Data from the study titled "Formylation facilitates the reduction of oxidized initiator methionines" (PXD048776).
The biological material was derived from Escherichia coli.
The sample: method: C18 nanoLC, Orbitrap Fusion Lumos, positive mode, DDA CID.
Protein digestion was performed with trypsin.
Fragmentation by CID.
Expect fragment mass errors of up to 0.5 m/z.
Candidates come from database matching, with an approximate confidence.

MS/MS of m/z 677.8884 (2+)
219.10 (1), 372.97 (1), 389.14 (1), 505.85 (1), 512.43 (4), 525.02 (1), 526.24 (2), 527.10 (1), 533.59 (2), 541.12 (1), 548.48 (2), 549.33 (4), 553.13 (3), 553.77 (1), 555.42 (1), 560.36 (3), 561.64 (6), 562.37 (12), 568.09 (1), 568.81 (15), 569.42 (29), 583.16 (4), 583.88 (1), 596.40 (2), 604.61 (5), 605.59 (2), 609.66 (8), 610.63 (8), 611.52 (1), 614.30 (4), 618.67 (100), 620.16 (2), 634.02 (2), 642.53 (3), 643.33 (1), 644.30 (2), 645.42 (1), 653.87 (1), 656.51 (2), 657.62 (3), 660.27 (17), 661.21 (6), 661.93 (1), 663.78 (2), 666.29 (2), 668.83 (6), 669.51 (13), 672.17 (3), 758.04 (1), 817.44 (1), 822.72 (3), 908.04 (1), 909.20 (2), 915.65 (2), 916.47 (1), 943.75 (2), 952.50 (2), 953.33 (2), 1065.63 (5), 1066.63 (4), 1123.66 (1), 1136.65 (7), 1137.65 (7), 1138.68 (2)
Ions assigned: 561.64: y6, 1065.63: b10, 1136.65: b11, 618.67: b12 2+, 568.81: b5 or b11 2+, 1066.63: b10 iso1
Peptide call: LLANRPESALAVT
Certainty: 0.98
Modified residues: none; Elemental formula: C59H103N17O19; Precursor mass error: +0.5 ppm; Explained intensity: 40%; Peptide ends: one end was not made by the enzyme